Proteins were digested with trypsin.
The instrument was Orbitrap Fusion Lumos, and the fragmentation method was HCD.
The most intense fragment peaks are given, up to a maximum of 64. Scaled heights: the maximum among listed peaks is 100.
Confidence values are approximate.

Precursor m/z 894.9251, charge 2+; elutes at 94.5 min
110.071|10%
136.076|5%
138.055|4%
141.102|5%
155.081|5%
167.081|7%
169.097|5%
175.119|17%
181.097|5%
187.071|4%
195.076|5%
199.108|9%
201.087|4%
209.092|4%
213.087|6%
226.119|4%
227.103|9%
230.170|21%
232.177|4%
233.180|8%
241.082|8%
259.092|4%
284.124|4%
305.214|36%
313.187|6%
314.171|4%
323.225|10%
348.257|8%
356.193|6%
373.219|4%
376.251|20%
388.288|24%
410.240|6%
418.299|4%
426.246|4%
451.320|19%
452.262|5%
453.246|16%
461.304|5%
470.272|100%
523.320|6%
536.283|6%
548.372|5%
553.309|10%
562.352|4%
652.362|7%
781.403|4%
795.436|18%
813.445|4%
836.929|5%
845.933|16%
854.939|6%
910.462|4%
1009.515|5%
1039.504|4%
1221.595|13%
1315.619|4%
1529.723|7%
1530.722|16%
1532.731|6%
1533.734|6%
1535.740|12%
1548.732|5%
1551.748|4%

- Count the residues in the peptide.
  Peptide length = 12 residues.

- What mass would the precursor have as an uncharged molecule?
  In daltons, 1787.836, from (m/z − 1.00728) × 2.

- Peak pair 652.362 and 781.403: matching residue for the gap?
  The observed gap, 129.041, agrees with the residue mass of glutamate (E), 129.043.

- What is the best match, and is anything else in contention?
  [TMTpro]-AFEEDIET[Phospho]PPTR (prob. 99%)

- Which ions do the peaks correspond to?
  [(175.119, "y_1"), (181.097, "internal PT-H2O"), (199.108, "internal PT"), (241.082, "internal EE-H2O"), (259.092, "internal EE"), (305.214, "intact tag"), (348.257, "a_1"), (356.193, "y_3-NH3"), (373.219, "y_3"), (376.251, "b_1"), (452.262, "y_4-H2O"), (453.246, "y_4-NH3"), (470.272, "y_4"), (523.320, "b_2"), (553.309, "y_5-H3PO4"), (652.362, "b_3"), (781.403, "b_4"), (795.436, "y_7-H3PO4"), (845.933, "p-H3PO4++"), (910.462, "y_8-H3PO4"), (1009.515, "b_6"), (1039.504, "y_9-H3PO4"), (1221.595, "b_8-H3PO4"), (1315.619, "y_11-H3PO4")]

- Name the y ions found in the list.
  y1, y3 and y4.

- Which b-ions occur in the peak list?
  b1, b2, b3, b4 and b6.

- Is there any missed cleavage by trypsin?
  None were missed.

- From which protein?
  Chromodomain-helicase-DNA-binding protein 7 (CHD7, Q9P2D1), residues 2544 to 2555.